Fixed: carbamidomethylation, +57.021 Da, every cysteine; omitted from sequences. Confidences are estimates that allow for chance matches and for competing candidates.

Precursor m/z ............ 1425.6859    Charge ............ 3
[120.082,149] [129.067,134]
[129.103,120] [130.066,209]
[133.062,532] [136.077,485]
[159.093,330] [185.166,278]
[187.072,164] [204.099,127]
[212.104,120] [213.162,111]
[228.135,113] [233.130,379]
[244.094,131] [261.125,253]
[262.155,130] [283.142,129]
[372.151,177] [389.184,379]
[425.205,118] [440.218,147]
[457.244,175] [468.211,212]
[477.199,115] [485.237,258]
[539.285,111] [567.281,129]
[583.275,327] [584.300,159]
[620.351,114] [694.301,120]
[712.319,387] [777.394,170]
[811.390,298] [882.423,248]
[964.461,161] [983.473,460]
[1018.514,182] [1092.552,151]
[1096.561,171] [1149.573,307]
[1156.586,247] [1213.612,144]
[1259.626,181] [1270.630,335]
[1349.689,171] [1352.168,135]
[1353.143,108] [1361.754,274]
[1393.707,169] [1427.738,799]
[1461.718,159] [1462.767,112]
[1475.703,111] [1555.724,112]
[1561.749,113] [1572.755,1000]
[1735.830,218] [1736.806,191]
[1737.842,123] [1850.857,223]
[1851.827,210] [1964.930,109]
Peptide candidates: {"GAENIVGGEHGKPTLLGFEEFEIDYPSEYITAVEGTYDK": 0.99}
Mods: none
Theoretical neutral mass: 4274.0219 Da
Precursor mass error: +3.3 ppm
Backbone bonds with an ion: 20 of 38
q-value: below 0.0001
Order not fixed by the main ion series: G1-A2, E3-N4, G7-H10, G11-K12, P13-E20, F21-E22, S27-E28, G35-T36, Y37-K39
Fragment matches:
* 1572.76 = y14
* 136.08 = Y immonium
* 983.47 = y9
* 712.32 = y6
* 233.13 = internal YP-CO
* 1270.63 = b24²⁺
* 583.28 = y5
* 1149.57 = b12
* 811.39 = y7
* 185.17 = internal IV-CO
* 485.24 = b5
* 261.13 = internal YP
* 882.42 = y8
* 1156.59 = b22²⁺
* 1850.86 = y16
* 1735.83 = y15
* 468.21 = b5-NH3
* 1018.51 = b20²⁺
* 1259.63 = y11
* 372.15 = b4
* 457.24 = a5
* 1096.56 = y10
* 187.07 = internal GE
* 964.46 = b10
* 584.30 = b6
* 120.08 = F immonium
* 1352.17 = b25²⁺
* 129.07 = b2
* 244.09 = internal EN
* 567.28 = b6-NH3
* 283.14 = y5-H2O²⁺
* 204.10 = y3-H2O²⁺
* 129.10 = y1-H2O
* 694.30 = y6-H2O
* 425.21 = y3
* 477.20 = internal YPSE
* 228.14 = internal NI
* 1555.72 = y14-NH3
* 213.16 = internal IV
* 1475.70 = y13

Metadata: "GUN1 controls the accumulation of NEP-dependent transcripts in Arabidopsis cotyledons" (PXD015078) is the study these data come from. The sample is from Arabidopsis thaliana. The peptides come from proteins digested with trypsin. Measured on Q Exactive.